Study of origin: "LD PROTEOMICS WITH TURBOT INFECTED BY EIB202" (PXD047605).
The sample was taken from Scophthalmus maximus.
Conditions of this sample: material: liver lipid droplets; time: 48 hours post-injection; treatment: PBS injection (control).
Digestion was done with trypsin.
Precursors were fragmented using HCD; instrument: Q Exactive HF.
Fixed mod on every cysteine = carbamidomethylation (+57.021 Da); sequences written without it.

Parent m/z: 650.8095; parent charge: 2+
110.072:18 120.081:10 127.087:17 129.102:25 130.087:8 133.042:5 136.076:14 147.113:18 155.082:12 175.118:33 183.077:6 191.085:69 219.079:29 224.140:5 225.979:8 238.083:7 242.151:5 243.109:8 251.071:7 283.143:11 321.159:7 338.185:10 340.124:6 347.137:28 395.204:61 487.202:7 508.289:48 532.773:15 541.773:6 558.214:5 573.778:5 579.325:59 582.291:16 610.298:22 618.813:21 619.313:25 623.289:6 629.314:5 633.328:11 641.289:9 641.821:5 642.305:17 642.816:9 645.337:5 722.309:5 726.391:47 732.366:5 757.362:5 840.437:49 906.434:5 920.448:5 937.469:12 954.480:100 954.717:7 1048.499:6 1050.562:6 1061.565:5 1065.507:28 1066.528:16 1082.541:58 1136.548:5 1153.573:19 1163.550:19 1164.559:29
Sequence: M(ox)AQNNFALGYR
Match confidence: confident, 99%
Modifications: oxidation on M1
Elemental formula: C56H85N17O17S
Explained intensity: 67%
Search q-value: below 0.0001
Observed mass: 1299.604 Da
Residues whose order the peaks leave open: none
Fragment matches: immonium F (120.081); immonium Y (136.076); b2-CH4SO (155.082); y1 (175.118); a2 (191.085); b2 (219.079); internal-ALG (242.151); internal-QN (243.109); b3-CH4SO (283.143); y2-NH3 (321.159); y2 (338.185); b3 (347.137); y3 (395.204); y4 (508.289); y9++ (541.773); y5 (579.325); parent-CH4SO++ (618.813); parent-CH4SO++ iso1 (619.313); parent-NH3++ (642.305); y6 (726.391); y7 (840.437); y8 (954.480); y9-NH3 (1065.507); y9 (1082.541); y10-NH3 (1136.548); y10 (1153.573)